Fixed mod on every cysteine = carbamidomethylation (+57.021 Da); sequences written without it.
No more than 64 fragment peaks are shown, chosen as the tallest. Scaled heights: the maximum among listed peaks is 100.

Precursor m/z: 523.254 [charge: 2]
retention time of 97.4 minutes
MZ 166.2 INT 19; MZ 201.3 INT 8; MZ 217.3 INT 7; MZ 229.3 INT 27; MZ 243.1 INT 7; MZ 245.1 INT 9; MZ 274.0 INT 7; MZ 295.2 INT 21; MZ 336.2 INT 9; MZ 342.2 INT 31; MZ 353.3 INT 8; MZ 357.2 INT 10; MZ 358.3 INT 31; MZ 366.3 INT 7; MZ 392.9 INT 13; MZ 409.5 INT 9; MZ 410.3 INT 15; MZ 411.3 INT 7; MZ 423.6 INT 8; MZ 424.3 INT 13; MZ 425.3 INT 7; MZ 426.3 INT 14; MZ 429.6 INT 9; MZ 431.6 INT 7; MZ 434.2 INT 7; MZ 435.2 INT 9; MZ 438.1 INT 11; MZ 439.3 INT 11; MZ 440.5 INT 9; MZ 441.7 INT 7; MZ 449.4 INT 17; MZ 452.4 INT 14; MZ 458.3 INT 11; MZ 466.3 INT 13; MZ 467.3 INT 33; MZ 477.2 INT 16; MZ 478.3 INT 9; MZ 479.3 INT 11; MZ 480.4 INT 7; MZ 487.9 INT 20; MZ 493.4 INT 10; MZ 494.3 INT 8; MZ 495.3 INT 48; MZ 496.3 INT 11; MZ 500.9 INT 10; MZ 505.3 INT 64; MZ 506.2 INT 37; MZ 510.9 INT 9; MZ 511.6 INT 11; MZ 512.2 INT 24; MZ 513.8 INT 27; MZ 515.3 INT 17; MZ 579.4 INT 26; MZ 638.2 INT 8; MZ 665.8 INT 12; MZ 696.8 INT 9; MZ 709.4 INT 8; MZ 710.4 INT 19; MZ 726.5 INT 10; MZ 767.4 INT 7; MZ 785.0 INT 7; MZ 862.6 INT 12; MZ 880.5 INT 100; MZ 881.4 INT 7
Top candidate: TAFFGGEGLF [98%]
Molecular formula: C51H68N10O14
Backbone bonds with an ion: 5 of 9
Neutral mass: 1044.493 Da
Peptide ends: one end was not made by the enzyme
Stretches of unproven order: T1-F3, G5-E7
Assignments: 166.2 y1 +F | 336.2 y3 +GL | 579.4 y6 +GGE | 726.5 y7 +F | 467.3 b4 | 710.4 b7 +GGE | 767.4 b8 +G | 880.5 b9 +L | 449.4 b4-H2O | 439.3 a4 | 881.4 b9 isotope

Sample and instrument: Sample origin: Myxococcus xanthus DK 1622. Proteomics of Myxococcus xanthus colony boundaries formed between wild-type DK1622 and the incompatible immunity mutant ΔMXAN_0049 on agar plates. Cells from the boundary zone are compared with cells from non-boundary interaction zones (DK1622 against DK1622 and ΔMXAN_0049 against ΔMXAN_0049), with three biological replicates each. Recorded for this sample: strain: DK1622; material: colony cells from interaction zone; medium: CTT agar (1.5%); pairing: wild type with wild type (non-boundary); genotype: wild type. The protease used was trypsin. The measurements used LTQ Orbitrap Velos as the mass spectrometer and CID for fragmentation. The fragment scans are low resolution (about ±0.5 m/z).